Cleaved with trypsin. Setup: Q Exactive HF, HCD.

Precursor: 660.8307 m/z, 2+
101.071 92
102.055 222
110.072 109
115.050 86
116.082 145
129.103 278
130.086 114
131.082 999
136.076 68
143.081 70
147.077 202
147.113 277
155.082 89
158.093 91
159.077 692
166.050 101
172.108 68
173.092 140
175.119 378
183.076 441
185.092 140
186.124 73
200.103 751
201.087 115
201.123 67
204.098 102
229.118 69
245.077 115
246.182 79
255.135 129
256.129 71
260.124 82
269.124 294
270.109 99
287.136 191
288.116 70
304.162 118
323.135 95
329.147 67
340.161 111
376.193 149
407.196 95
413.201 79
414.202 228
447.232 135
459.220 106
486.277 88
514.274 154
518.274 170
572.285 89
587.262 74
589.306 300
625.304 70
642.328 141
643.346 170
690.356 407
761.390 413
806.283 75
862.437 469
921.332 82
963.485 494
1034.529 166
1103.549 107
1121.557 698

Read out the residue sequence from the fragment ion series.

Given a precursor m/z of 660.8307 and a charge of 2+, the neutral mass equals 1319.647 Da.

Reading the y ions from the C-terminus, with water plus a proton (19.018) as the start:
y1 175.119: +156.101 = R
y 376.193: +201.074 = a gap that could be N + S
y 447.232: +71.039 = A
y 518.274: +71.042 = A
y 589.306: +71.032 = A
y 690.356: +101.050 = T
y 761.390: +71.034 = A
y 862.437: +101.047 = T
y 963.485: +101.048 = T
y 1034.529: +71.044 = A
y 1121.557: +87.028 = S
Remainder from the last y ion to MH+: 199.10 = a gap that could be A + Q

The b ions, taken from the N-terminus, build up from a proton (1.007):
b2 200.103: +199.096 = a gap that could be A + Q
b3 287.136: +87.033 = S
b5 459.220: +172.084 = a gap that could be A + T

Partial sequence: <199.096>SATTATAAA<201.074>R.

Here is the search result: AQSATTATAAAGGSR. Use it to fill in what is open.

199.096: AQ, 199.096 by calculation
201.074: GGS, 201.075 by calculation
Whole peptide: calculated 1319.643 Da, measured 1319.647.

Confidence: high
Fragment annotation: 175.119 = y1 +R | 376.193 = y4 +GGS | 447.232 = y5 +A | 518.274 = y6 +A | 589.306 = y7 +A | 690.356 = y8 +T | 761.390 = y9 +A | 862.437 = y10 +T | 963.485 = y11 +T | 1034.529 = y12 +A | 1121.557 = y13 +S | 625.304 = y14++ +Q | 200.103 = b2 +AQ | 287.136 = b3 +S | 459.220 = b5 +AT | 158.093 = y1-NH3 | 572.285 = y7-NH3 | 1103.549 = y13-H2O | 183.076 = b2-NH3 | 269.124 = b3-H2O | 270.109 = b3-NH3 | 340.161 = b4-H2O | 172.108 = a2 | 115.050 = GG internal | 131.082 = SA-CO internal | 143.081 = AA internal | 155.082 = AT-H2O internal | 159.077 = SA internal | 173.092 = AT internal | 260.124 = SAT internal | 101.071 = immonium Q